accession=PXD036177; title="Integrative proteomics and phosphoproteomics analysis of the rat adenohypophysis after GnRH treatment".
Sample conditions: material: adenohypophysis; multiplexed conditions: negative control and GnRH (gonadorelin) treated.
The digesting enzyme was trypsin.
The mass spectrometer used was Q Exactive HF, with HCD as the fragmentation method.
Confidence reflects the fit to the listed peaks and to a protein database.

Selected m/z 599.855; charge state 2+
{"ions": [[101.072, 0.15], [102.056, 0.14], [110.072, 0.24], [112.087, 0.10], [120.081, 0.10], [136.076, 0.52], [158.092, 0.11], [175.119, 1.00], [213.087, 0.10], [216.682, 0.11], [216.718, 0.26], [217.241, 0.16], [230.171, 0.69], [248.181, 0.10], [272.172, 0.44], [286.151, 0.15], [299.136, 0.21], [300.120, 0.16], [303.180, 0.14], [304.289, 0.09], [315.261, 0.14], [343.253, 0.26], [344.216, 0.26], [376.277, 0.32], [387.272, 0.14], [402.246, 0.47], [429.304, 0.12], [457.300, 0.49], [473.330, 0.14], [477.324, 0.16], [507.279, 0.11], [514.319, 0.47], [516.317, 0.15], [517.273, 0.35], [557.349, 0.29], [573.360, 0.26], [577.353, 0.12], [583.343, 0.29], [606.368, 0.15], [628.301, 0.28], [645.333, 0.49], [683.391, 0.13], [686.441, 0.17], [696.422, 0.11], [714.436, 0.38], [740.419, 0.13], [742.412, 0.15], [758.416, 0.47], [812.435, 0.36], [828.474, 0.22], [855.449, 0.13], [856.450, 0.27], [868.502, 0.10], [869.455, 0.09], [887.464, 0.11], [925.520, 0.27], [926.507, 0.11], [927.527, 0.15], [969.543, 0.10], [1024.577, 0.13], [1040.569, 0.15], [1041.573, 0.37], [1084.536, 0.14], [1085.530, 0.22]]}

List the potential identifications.
* (+229.16)-LNPEELVR: 0.99

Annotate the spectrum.
m/z 175.119: y1 +R
m/z 387.272: y3 +LV
m/z 516.317: y4 +E
m/z 742.412: y6 +PE
m/z 856.450: y7 +N
m/z 343.253: b1 +(+229.16)-L
m/z 457.300: b2 +N
m/z 683.391: b4 +PE
m/z 812.435: b5 +E
m/z 925.520: b6 +L
m/z 1024.577: b7 +V
m/z 158.092: y1-NH3
m/z 315.261: a1
m/z 429.304: a2
m/z 102.056: E immonium
m/z 112.087: R-NH3 immonium
m/z 230.171: cleaved tag
Probably mixed in: (+229.16)-YALYDATYETK(+229.16), 3+, precursor 599.33. Ions: y1 376.277, y2 477.324, b3 577.353, y3 606.368, b4 740.419, b5 855.449